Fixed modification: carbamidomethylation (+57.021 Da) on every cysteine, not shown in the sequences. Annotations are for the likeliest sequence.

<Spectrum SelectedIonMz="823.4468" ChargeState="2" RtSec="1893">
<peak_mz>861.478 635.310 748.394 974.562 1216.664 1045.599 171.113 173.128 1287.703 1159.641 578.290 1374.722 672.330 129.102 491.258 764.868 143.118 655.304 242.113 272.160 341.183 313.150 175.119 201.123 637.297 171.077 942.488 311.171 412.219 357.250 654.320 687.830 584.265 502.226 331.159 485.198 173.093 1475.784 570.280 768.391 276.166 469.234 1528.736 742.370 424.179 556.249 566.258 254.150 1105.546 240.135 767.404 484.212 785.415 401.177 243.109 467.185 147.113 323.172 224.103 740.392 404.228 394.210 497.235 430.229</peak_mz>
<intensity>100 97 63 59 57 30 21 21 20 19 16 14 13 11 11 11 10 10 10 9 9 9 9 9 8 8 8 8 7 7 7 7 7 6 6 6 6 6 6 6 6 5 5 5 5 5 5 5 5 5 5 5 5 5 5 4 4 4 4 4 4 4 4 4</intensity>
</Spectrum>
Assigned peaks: 143.118 a2, 171.113 b2, 173.093 int(AT), 175.119 y1, 243.109 int(AGN), 254.150 b3-H2O, 272.160 b3, 276.166 y2, 331.159 int(ATSA), 341.183 b4-H2O, 404.228 y3, 412.219 b5-H2O, 430.229 b5, 491.258 y4, 578.290 y5, 584.265 b7-NH3, 635.310 y6, 654.320 b8-H2O, 655.304 b8-NH3, 672.330 b8, 748.394 y7, 767.404 b9-H2O, 768.391 b9-NH3, 785.415 b9, 861.478 y8, 974.562 y9, 1045.599 y10, 1159.641 y11, 1216.664 y12, 1287.703 y13, 1374.722 y14, 1475.784 y15
Matches:
1) VATSAGNAILLGSSQTR (0.99)
PTMs: none; Elemental formula: C68H120N22O25; Calculated monoisotopic mass: 1644.8795 Da; Precursor mass error: -0.3 ppm; Backbone bonds with an ion: 15 of 16; Stretches of unproven order: V1-A2
Likely interfering peptide: TVTAKPDQTPGPGDYEQDVNPIK (3+, m/z 824.07): 147.113 y1, 201.123 b2, 357.250 y3, 942.488 b9, 1105.546 y9, 1528.736 b15

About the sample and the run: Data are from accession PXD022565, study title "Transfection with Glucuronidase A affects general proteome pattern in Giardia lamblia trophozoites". The sample is from Giardia duodenalis assemblage B. Sample conditions: strain: WBC6; material: trophozoites; genotype: wild type (untransfected); medium: modified TYI-S-33. Protease used: trypsin. Instrument used: Q Exactive HF. Fragmentation used: HCD.